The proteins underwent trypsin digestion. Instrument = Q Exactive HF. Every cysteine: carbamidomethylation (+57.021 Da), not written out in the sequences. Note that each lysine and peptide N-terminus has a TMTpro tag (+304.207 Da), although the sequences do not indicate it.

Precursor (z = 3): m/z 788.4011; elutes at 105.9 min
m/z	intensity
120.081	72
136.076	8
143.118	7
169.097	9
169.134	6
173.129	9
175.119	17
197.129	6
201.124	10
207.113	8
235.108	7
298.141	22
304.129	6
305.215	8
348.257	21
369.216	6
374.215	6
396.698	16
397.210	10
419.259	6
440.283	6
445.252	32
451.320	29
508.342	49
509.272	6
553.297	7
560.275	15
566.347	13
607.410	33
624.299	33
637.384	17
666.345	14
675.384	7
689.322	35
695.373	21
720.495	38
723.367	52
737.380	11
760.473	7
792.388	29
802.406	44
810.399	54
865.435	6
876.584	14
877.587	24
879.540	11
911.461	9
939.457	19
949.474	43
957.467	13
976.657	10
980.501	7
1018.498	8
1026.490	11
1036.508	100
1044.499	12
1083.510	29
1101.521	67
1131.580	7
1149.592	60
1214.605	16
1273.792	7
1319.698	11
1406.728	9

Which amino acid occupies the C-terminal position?
Arginine, written R.

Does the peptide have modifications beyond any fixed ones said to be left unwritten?
Yes. To report: oxidation on M2.

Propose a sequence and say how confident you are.
GM[Oxidation]DVSFSGILSFIEDAAQR, very strong, 99%

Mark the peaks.
imm(F) 120.081; int. LS-CO 173.129; y1 175.119; int. LS 201.124; int. SF-CO 207.113; int. SF 235.108; intact tag 305.215; y3 374.215; y4 445.252; b2 509.272; y5 560.275; b3 624.299; y6 689.322; a4 695.373; b4 723.367; b5-H2O 792.388; y7 802.406; b5 810.399; b6-H2O 939.457; y8 949.474; b6 957.467; b7-CH4SO 980.501; y9-H2O 1018.498; b7-H2O 1026.490; y9 1036.508; b7 1044.499; b8-H2O 1083.510; b8 1101.521; y10-H2O 1131.580; y10 1149.592; b9 1214.605; y12 1319.698; y13 1406.728

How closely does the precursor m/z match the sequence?
A theoretical m/z of 788.4006 puts the error at +0.6 ppm.

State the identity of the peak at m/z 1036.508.
It is y9 at m/z 1036.508: the last 9 residues (SFIEDAAQR), charge 1+.

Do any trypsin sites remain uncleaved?
Zero missed sites.

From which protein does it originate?
tRNA N6-adenosine threonylcarbamoyltransferase (Osgep, Q9WVS2), residues 199 to 217.